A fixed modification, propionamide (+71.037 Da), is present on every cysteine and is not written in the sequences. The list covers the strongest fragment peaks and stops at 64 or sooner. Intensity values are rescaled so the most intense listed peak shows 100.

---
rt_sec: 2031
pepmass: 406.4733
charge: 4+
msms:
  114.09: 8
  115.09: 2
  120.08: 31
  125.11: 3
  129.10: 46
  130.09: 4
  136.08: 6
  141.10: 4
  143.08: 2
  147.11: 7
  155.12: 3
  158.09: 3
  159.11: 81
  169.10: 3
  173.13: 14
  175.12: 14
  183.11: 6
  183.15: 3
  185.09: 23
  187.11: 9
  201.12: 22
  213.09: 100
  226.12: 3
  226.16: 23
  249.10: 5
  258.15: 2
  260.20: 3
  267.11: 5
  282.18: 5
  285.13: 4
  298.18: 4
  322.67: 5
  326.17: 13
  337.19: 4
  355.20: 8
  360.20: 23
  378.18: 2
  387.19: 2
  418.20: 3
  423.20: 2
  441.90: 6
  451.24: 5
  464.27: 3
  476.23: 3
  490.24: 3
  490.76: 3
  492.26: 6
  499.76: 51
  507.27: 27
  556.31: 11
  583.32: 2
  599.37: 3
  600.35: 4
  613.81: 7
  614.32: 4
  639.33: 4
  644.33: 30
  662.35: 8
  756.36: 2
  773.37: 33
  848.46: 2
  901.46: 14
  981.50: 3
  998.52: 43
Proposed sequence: LSVPDIPKEHFGQR 99%
Modifications: none | Precursor error: +4.0 ppm | Share of listed intensity explained: 84% | Source protein: Dedicator of cytokinesis protein 7 (DOCK7, Q96N67) | Protein positions: 251-264 | Residues the ladder does not order: L1-S2, G12-Q13
Assignments: 175.12: y1 | 360.20: y3 | 507.27: y4 | 644.33: y5 | 322.67: y5(2+) | 773.37: y6 | 387.19: y6(2+) | 901.46: y7 | 451.24: y7(2+) | 998.52: y8 | 499.76: y8(2+) | 556.31: y9(2+) | 613.81: y10(2+) | 662.35: y11(2+) | 441.90: y11(3+) | 201.12: b2 | 158.09: y1-17 | 490.24: y4-17 | 378.18: y6-18(2+) | 981.50: y8-17 | 490.76: y8-18(2+) | 183.11: b2-18 | 282.18: b3-18 | 173.13: a2 | 159.11: int SV-28 | 169.10: int SV-18 | 185.09: int PD-28 | 187.11: int SV | 213.09: int PD | 226.16: int PK | 249.10: int EH-18 | 258.15: int KE | 267.11: int EH | 285.13: int HF | 326.17: int PDI | 337.19: int PKE-18 | 355.20: int PKE | 492.26: int PKEH | 639.33: int PKEHF | 120.08: F immonium

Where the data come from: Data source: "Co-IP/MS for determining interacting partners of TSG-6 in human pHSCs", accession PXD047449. Sample species: Homo sapiens. Protein cleavage by trypsin. Mass spectrometer: Orbitrap Fusion. Fragmentation method: HCD.